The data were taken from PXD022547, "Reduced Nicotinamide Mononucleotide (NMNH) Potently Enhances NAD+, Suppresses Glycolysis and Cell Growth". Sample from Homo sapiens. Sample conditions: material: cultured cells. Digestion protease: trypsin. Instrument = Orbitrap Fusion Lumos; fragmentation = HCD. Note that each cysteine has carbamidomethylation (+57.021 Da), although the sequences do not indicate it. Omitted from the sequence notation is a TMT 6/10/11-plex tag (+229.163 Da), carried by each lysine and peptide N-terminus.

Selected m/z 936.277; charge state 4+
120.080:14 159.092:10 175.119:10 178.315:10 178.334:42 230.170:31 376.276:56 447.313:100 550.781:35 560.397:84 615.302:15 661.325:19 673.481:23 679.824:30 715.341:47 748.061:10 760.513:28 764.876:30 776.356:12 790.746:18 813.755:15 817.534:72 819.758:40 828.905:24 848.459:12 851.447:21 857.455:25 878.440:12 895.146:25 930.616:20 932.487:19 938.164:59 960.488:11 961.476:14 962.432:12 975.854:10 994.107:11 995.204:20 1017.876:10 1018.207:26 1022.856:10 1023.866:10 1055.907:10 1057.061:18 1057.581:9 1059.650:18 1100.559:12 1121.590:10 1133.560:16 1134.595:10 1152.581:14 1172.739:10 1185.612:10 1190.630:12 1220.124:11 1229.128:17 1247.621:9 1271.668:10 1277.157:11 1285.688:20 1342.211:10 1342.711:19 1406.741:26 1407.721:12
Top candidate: RDIQENDEEAVQVKEQSILELGSLLAK
Confidence: confident
Modifications: only the fixed ones
Explained intensity: 71%
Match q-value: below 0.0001
Protein's organism: Homo sapiens
Precursor neutral mass: 3741.079 Da
Stretches of unproven order: R1-D7
Identified fragments: {"intact tag": 230.170, "y1": 376.276, "y2": 447.313, "b7++": 550.781, "y3": 560.397, "b8++": 615.302, "y4": 673.481, "b9++": 679.824, "b10++": 715.341, "b15+++": 748.061, "y5": 760.513, "b11++": 764.876, "b16+++": 790.746, "y6": 817.534, "b17+++": 819.758, "b12++": 828.905, "b18+++": 857.455, "b13++": 878.440, "b19+++": 895.146, "y7": 930.616, "b20+++": 938.164, "b21+++": 975.854, "y14++": 994.107, "b23+++": 1023.866, "b14++": 1057.061, "b7": 1100.559, "b15++": 1121.590, "y9": 1172.739, "b16++": 1185.612, "b17-H2O++": 1220.124, "b17++": 1229.128, "b18-NH3++": 1277.157, "b18++": 1285.688, "b19++": 1342.211, "b19++ 13C": 1342.711, "b20++": 1406.741}